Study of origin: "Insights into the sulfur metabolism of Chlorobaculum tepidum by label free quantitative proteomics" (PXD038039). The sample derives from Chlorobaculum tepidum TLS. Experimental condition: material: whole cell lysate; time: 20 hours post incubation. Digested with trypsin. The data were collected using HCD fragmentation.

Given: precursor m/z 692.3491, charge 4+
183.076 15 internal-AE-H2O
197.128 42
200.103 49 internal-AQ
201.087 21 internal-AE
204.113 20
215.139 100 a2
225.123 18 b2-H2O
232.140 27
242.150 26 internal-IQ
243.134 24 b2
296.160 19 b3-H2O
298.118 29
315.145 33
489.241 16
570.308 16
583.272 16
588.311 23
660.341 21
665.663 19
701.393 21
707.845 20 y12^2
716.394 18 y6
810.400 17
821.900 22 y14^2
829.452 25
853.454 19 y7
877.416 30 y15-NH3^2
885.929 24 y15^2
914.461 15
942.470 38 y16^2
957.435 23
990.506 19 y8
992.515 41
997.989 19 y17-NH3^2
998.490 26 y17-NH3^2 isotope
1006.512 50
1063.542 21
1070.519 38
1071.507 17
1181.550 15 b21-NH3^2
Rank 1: EIAQAEIQLQDISHAEHHAQELQK (confidence 90%)
Modified residues: none | Elemental formula: C118H188N36O41 | Calculated monoisotopic mass: 2765.3733 Da | Error: -2.2 ppm | Matched intensity: 50% | Bonds covered: 8 of 23 | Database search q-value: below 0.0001 | From protein: C4-type zinc ribbon domain-containing protein (CT1375, Q8KCN8) | Location: 87-110